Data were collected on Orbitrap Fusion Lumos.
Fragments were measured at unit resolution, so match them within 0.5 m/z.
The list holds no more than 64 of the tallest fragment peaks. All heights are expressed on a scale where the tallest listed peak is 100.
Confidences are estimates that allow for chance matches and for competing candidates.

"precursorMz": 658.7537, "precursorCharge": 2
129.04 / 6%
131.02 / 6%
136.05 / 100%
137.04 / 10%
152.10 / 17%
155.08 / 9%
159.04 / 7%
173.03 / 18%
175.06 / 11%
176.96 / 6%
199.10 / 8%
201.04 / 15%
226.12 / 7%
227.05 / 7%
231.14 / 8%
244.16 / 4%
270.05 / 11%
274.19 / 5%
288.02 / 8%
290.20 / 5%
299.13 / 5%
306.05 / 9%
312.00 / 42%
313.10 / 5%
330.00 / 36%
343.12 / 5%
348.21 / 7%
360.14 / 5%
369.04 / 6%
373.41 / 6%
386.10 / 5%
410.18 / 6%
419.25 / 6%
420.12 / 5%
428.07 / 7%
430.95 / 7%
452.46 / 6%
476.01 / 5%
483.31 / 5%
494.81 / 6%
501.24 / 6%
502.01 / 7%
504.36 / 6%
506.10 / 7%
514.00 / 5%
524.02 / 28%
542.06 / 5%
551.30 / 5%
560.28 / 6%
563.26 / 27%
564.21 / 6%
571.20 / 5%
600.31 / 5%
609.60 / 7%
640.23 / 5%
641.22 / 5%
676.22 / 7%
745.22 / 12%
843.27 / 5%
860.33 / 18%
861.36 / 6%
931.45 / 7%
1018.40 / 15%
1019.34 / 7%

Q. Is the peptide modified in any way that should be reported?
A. Yes, record phosphorylation on S6.

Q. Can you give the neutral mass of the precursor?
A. It comes to 1315.493 Da, via (m/z − 1.00728) × 2.

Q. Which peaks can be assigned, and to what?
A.
- y1 +R, 175.06
- y2 +D, 290.20
- y3 +E, 419.25
- y4 +S, 506.10
- y5 +G, 563.26
- y6 +L, 676.22
- y7 +S(ph), 843.27
- b2 +AE, 201.04
- b3 +S, 288.02
- b6 +ADS(ph), 641.22
- y6-H2O²⁺, 330.00
- y7-H3PO4, 745.22
- y8-H3PO4, 860.33
- y9-H3PO4, 931.45
- y10-H3PO4, 1018.40
- b3-H2O, 270.05
- a2, 173.03
- y5 iso1, 564.21
- y8-H3PO4 iso1, 861.36
- y10-H3PO4 iso1, 1019.34

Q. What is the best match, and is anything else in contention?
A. AESADS(ph)LGSEDR
Posterior probability: 0.99

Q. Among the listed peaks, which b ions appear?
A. b2, b3 and b6.

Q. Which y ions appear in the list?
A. y1, y2, y3, y4, y5, y6 and y7.